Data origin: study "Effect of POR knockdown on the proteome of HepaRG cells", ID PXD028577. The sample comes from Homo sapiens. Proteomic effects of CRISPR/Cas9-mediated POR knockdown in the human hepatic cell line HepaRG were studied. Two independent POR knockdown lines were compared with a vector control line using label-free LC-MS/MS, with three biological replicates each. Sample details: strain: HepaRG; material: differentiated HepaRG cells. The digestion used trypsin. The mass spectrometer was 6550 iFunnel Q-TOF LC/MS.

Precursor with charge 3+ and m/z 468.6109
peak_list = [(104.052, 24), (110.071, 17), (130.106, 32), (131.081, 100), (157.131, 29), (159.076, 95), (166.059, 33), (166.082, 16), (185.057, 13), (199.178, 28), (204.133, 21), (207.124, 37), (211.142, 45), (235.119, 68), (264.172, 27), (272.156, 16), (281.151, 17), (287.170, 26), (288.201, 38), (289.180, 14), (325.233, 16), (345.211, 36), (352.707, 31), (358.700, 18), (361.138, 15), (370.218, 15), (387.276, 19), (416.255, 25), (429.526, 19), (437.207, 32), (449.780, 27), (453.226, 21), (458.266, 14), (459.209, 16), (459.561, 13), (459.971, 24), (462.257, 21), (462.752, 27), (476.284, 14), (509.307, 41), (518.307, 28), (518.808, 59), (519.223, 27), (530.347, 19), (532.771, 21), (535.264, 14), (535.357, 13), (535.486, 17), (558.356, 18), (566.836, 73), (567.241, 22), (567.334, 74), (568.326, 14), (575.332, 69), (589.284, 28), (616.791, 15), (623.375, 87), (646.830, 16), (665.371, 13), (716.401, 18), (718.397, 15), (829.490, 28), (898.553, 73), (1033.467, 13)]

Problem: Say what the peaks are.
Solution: {"y(2) +IR": 288.201, "y(3) +V": 387.276, "y(5) +MG": 575.332, "y(8) +PLI": 898.553, "y(8)^2+": 449.780, "y(9)^2+ +H": 518.307, "y(10)^2+ +P": 566.836, "y(11)^2+ +I": 623.375, "b(2) +SA": 159.076, "b(3) +I": 272.156, "b(7)": 716.401, "b(8) +I": 829.490, "a(2)": 131.081, "imm M": 104.052, "imm H": 110.071, "y(10)^2+ M+1": 567.334}

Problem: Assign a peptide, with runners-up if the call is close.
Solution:
1. SAIPHPLIMGVIR (0.99)

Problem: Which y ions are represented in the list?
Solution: y2, y3, y5, y8, y9, y10 and y11.

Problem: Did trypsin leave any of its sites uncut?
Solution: Zero.